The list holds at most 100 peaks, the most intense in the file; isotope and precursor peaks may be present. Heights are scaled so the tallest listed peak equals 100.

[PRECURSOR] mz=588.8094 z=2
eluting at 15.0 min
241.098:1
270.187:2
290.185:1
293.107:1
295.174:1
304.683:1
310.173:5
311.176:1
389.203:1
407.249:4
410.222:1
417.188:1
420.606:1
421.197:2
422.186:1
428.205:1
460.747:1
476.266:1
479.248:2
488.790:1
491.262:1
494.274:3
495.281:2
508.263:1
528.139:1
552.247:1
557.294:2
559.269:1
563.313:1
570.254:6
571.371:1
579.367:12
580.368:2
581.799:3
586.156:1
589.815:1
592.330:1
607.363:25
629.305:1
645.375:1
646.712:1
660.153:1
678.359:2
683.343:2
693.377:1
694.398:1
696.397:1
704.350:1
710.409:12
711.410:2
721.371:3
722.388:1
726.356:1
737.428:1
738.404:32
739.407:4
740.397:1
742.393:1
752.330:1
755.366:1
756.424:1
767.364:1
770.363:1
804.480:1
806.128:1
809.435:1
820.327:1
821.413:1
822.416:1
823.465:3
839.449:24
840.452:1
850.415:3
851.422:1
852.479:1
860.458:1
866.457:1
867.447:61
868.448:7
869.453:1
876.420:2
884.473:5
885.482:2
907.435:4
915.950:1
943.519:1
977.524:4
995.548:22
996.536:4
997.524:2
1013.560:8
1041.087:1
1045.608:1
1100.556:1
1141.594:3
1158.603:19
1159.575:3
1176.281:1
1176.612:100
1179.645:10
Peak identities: y2 (310.173), y4 (570.254), y5 (683.343), y6 (770.363), y7 (907.435), b2 (270.187), b3 (407.249), b4 (494.274), b5 (607.363), b6 (738.404), b7 (867.447), b8 (995.548), y3-H2O (421.197), y3-NH3 (422.186), y4-H2O (552.247), b4-H2O (476.266), b5-H2O++ (295.174), b6-NH3 (721.371), b7-NH3 (850.415), b8-H2O (977.524), a5 (579.367), a6 (710.409), a7 (839.449), precursor (1176.612), y2 iso1 (311.176), b4 iso1 (495.281), a5 iso1 (580.368), a6 iso1 (711.410), b6 iso1 (739.407), a7 iso1 (840.452), b7-NH3 iso1 (851.422), b7 iso1 (868.448), b7 iso2 (869.453), b8 iso1 (996.536), b8 iso2 (997.524)
Best candidate: RIHSLMEKY - firm
Precursor mass error: -6.7 ppm
Intensity explained: 76%
Backbone bonds with an ion: 7 of 8
From protein: Probable ATP-dependent RNA helicase DDX60 (DDX60, Q8IY21)
Species: Homo sapiens
Observed mass: 1175.604 Da

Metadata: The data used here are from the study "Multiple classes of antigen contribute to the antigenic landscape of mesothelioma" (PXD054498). The sample was prepared from Homo sapiens. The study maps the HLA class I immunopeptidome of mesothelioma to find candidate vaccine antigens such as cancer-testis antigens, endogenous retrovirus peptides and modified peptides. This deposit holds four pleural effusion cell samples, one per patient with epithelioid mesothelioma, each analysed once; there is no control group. Conditions of this sample: material: pleural effusion cells; clinical group: epithelioid malignant pleural mesothelioma; extract: HLA class I peptides (W6/32 immunoprecipitation). Undigested sample; no protease applied. Analysis was carried out on Bruker Daltonics timsTOF series.